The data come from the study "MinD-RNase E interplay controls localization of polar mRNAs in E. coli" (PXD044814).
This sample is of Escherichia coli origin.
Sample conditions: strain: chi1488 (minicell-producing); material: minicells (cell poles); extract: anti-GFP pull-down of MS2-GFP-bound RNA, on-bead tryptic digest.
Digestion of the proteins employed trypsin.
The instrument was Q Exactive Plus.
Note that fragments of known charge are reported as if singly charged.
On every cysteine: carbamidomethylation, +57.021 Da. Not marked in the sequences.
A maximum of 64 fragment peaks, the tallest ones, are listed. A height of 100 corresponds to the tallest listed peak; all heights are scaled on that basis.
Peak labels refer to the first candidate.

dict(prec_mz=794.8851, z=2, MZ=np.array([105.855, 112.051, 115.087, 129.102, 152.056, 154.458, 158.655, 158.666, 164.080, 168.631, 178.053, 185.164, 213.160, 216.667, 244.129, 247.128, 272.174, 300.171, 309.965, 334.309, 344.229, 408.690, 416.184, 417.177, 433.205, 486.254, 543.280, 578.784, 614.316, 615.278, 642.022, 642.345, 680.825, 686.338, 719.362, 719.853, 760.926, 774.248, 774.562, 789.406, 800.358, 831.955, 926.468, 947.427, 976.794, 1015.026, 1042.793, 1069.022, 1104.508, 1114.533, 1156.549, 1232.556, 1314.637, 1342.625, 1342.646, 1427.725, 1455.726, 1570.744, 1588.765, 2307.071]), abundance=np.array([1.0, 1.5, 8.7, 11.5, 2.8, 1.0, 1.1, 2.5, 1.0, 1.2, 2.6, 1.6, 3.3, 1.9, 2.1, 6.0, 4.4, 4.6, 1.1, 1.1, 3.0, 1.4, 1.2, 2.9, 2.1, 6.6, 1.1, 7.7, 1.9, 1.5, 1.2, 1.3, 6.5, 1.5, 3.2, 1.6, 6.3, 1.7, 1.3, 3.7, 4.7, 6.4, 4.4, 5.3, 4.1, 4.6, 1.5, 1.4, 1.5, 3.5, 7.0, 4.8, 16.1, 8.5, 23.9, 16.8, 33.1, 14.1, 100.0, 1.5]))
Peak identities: 247.128 y2 +LD | 433.205 y3 +W | 800.358 y6 +HTE | 947.427 y7 +F | 1232.556 y10 +EGV | 680.825 y11²⁺ +K | 486.254 b4 | 543.280 b5 +G | 642.345 b6 +V | 789.406 b7 +F | 926.468 b8 +H | 1156.549 b10 +TE | 578.784 b10²⁺ | 1342.646 b11 +W | 1455.726 b12 +L | 719.362 b12-H2O²⁺ | 719.853 b12-NH3²⁺ | 1314.637 a11 | 1427.725 a12 | 1588.765 parent | 417.177 TEW internal
What it could be:
* IDKEGVFHTEWLD 0.99
Chemical formula: C73H105N17O23 | Mass error: -0.8 ppm | Matched intensity: 68% | Taxon: Escherichia coli | Order taken from the database: I1-D2, T9-E10